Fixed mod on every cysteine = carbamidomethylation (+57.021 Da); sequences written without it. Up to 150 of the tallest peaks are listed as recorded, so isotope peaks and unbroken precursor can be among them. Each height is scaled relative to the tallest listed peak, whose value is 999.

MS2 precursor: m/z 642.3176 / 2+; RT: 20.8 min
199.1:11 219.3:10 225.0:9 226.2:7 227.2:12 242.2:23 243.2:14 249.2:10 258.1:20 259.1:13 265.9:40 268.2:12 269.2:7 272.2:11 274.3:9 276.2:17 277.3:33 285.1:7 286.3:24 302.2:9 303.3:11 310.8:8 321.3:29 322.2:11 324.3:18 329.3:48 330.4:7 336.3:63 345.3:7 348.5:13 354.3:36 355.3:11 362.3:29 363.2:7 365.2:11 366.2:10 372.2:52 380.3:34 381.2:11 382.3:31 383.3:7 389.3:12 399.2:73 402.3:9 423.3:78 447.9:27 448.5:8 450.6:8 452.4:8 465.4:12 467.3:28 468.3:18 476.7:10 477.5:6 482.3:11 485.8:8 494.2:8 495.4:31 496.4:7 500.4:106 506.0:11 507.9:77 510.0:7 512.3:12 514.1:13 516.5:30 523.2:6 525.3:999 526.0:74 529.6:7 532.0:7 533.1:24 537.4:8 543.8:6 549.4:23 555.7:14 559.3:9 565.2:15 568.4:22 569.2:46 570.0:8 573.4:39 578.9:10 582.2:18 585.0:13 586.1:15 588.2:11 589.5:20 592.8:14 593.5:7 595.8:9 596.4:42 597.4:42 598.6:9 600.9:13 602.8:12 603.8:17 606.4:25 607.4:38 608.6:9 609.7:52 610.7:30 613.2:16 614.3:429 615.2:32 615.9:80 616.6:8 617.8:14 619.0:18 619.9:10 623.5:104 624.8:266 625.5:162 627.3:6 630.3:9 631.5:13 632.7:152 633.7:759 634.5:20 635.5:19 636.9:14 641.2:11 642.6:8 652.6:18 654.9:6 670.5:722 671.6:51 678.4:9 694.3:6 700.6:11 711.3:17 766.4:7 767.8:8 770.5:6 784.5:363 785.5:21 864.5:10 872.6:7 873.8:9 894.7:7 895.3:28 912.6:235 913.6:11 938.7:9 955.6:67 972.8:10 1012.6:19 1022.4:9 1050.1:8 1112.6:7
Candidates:
1. FSHQNPPFGPR: confident, 99%
Modified residues: none
Precursor error: -0.0 ppm
Backbone bonds with an ion: 6 of 10
Peaks accounted for: 329.3 = y3, 354.3 = b3-H2O, 355.3 = b3-H2O isotope, 372.2 = b3, 500.4 = b4, 525.3 = y9 2+, 573.4 = y5, 596.4 = b5-H2O, 597.4 = b5-NH3, 598.6 = b5-NH3 isotope, 614.3 = b5, 615.2 = b5 isotope, 633.7 = parent-H2O 2+, 670.5 = y6, 671.6 = y6 isotope, 784.5 = y7, 785.5 = y7 isotope, 912.6 = y8, 913.6 = y8 isotope, 955.6 = b8

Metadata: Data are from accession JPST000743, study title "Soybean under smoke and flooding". Conditions of this sample: organism: Glycine max. The sample was digested using trypsin. Mass spectrometer used: LTQ Orbitrap. Fragment masses are of low resolution, good to about 0.5 m/z.